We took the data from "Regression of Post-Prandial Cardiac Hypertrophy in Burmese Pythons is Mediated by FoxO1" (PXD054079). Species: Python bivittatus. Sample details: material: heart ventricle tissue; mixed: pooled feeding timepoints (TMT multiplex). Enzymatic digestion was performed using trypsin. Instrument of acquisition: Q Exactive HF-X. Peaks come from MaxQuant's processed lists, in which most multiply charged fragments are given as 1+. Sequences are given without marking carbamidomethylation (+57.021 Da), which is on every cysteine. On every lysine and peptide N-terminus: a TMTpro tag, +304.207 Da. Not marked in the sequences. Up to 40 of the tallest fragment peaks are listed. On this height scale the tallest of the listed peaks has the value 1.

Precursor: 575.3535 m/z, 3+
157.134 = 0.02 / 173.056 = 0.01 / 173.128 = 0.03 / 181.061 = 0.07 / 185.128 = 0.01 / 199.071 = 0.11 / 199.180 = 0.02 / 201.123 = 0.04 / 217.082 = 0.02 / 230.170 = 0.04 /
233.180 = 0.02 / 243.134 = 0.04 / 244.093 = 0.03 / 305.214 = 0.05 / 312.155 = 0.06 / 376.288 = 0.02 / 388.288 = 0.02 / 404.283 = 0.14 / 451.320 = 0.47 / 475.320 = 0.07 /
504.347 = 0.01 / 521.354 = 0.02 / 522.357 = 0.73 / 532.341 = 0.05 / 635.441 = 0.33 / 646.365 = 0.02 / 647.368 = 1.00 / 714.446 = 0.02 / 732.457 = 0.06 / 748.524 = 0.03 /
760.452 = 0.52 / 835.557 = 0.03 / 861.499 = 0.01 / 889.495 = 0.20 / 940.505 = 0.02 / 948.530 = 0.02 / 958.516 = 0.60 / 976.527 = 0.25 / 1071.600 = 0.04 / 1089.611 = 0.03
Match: VAGDIESLLAK (0.99)
Modifications: only the fixed ones
Chemical formula: C65[13C]14H136N14[15N]4O23
Theoretical neutral mass: 1723.0377 Da
Precursor mass error: +0.6 ppm
Intensity explained: 94%
Cleavages seen: 10 of 10
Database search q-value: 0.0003
Protein match: Voltage-dependent calcium channel subunit alpha-2/delta-2-like (LOC112542194, A0A9F5JCD1)
What each peak is:
157.134 = 0.02 [int. LA-CO] / 173.056 = 0.01 [int. GD] / 173.128 = 0.03 [int. SL-CO] / 181.061 = 0.07 [?] / 185.128 = 0.01 [int. LA] / 199.071 = 0.11 [int. ES-H2O] / 199.180 = 0.02 [?] / 201.123 = 0.04 [int. SL] / 217.082 = 0.02 [int. ES] / 230.170 = 0.04 [?] /
233.180 = 0.02 [?] / 243.134 = 0.04 [int. IE] / 244.093 = 0.03 [int. AGD] / 305.214 = 0.05 [cleaved tag] / 312.155 = 0.06 [?] / 376.288 = 0.02 [a1+] / 388.288 = 0.02 [?] / 404.283 = 0.14 [b1+] / 451.320 = 0.47 [y1+] / 475.320 = 0.07 [b2+] /
504.347 = 0.01 [a3+] / 521.354 = 0.02 [?] / 522.357 = 0.73 [y2+] / 532.341 = 0.05 [b3+] / 635.441 = 0.33 [y3+] / 646.365 = 0.02 [?] / 647.368 = 1.00 [b4+] / 714.446 = 0.02 [?] / 732.457 = 0.06 [a5+] / 748.524 = 0.03 [y4+] /
760.452 = 0.52 [b5+] / 835.557 = 0.03 [y5+] / 861.499 = 0.01 [a6+] / 889.495 = 0.20 [b6+] / 940.505 = 0.02 [?] / 948.530 = 0.02 [a7+] / 958.516 = 0.60 [b7-H2O+] / 976.527 = 0.25 [b7+] / 1071.600 = 0.04 [b8-H2O+] / 1089.611 = 0.03 [b8+]